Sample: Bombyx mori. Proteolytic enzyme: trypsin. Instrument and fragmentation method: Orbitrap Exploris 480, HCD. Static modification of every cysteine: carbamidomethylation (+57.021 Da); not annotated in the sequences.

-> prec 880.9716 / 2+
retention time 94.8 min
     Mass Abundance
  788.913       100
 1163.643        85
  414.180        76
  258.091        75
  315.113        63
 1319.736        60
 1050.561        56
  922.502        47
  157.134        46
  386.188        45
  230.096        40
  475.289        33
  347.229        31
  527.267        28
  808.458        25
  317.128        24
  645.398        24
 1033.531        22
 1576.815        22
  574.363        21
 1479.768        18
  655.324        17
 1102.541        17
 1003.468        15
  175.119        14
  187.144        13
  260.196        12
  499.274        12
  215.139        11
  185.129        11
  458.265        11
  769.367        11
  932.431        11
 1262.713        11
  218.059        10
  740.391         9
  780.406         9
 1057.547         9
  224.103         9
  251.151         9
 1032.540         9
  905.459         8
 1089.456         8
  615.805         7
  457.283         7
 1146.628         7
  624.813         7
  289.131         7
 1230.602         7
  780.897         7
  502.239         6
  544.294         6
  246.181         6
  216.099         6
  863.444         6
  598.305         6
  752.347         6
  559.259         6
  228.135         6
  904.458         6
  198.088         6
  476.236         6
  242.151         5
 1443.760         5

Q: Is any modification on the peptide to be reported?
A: No.

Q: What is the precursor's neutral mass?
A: That works out to 1759.929 Da: (m/z − 1.00728) × 2.

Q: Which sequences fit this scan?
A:
- AIPCGVLQNYAVQSLK (99%)

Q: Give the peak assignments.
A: 260.196 is y2, 347.229 is y3, 475.289 is y4, 574.363 is y5, 645.398 is y6, 808.458 is y7, 922.502 is y8, 1050.561 is y9, 1163.643 is y10, 1262.713 is y11, 1319.736 is y12, 1479.768 is y13, 740.391 is y13++, 1576.815 is y14, 788.913 is y14++, 185.129 is b2, 598.305 is b6, 457.283 is y4-H2O, 458.265 is y4-NH3, 1032.540 is y9-H2O, 1033.531 is y9-NH3, 1146.628 is y10-NH3, 780.406 is y14-NH3++, 157.134 is a2, 198.088 is internal QS-H2O, 216.099 is internal QS, 218.059 is internal CG, 228.135 is internal VQ, 230.096 is internal PC-CO, 242.151 is internal LQ, 258.091 is internal PC, 315.113 is internal PCG, 317.128 is internal CGV, 414.180 is internal PCGV, 527.267 is internal PCGVL, 655.324 is internal PCGVLQ

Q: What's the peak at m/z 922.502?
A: The peak at m/z 922.502 is y8: the last 8 residues (NYAVQSLK), charge 1+.